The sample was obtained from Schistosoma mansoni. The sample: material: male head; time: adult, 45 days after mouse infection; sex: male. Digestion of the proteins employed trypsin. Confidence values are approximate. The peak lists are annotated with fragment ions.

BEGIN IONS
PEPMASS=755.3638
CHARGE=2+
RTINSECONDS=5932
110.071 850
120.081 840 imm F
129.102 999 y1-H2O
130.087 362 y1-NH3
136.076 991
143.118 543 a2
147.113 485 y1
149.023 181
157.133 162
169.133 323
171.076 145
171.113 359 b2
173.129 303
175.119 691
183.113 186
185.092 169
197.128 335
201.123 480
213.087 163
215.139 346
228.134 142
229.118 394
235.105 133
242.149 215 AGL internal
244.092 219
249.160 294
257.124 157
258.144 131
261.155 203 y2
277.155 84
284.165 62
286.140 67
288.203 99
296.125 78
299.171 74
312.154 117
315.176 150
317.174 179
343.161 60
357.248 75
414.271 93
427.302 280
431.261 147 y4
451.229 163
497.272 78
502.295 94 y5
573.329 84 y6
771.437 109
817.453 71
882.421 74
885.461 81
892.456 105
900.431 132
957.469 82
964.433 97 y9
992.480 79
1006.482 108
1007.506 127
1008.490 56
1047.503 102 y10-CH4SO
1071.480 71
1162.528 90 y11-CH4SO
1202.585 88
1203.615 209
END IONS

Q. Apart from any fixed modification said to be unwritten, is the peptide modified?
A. Yes, it carries oxidation on M8.

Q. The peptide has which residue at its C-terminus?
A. K (lysine).

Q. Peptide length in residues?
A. 14 residues in total.

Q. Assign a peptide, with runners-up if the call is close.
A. AVIDFDEM(+15.99)AAGLNK (99%)

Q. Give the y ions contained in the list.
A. y1, y2, y4, y5, y6 and y9.

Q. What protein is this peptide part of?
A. Signal recognition particle 54 kDa protein (G4VKV4), residues 58 to 71.

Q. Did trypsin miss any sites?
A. No, none.

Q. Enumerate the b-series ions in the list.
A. b2.